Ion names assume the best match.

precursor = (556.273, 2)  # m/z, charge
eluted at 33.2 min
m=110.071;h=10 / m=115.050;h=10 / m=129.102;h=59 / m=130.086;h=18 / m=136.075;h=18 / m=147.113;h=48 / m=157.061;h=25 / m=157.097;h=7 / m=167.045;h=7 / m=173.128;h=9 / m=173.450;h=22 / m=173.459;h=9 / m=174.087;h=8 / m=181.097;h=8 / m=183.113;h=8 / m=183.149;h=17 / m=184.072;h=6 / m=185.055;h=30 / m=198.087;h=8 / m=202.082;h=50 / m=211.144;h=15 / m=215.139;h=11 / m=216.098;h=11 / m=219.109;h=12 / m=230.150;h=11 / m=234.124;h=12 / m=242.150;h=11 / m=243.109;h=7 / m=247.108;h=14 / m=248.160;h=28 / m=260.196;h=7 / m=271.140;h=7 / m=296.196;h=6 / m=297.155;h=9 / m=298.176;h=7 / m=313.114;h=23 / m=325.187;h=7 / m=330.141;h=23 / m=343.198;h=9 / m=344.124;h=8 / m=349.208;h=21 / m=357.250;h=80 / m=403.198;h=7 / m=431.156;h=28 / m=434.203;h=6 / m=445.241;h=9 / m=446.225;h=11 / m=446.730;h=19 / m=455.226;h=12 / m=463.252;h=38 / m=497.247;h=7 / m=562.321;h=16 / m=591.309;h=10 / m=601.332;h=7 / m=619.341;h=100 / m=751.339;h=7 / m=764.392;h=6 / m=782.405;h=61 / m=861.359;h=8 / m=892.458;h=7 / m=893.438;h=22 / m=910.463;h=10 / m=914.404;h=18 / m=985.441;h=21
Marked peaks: y1-H2O = 129.10, y1-NH3 = 130.09, Imm-Y = 136.08, y1 = 147.11, internal GV = 157.10, a2 = 174.09, b2-H2O = 184.07, b2-NH3 = 185.06, internal NT-H2O = 198.09, b2 = 202.08, internal NT = 216.10, y2-H2O = 230.15, internal NQ = 243.11, y2 = 248.16, internal GVN = 271.14, b3-NH3 = 313.11, b3 = 330.14, y3 = 349.21, internal YGVN = 434.20, y4-H2O = 445.24, y4-NH3 = 446.23, y8-H2O^2+ = 446.73, y4 = 463.25, y5 = 562.32, y6-H2O = 601.33, y6 = 619.34, y7-H2O = 764.39, y7 = 782.41, y8-H2O = 892.46, y8-NH3 = 893.44, y8 = 910.46
Potential peptides:
1. SNQYGVNTTK, probability 0.99
Molecular formula: C46H74N14O18; Share of listed intensity explained: 61%; Backbone bonds with an ion: 8 of 9; Species: Fusobacterium nucleatum; Neutral mass: 1110.531 Da

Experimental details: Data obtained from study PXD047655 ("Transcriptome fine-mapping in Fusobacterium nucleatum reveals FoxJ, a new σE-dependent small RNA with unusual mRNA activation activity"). Organism(s): Fusobacterium nucleatum subsp. nucleatum ATCC 23726. Sample conditions: strain: ATCC 23726; material: cells; genome: NZ_CP028109.1. Proteolytic enzyme: trypsin. The instrument in this experiment was Orbitrap Fusion; ions were fragmented by HCD.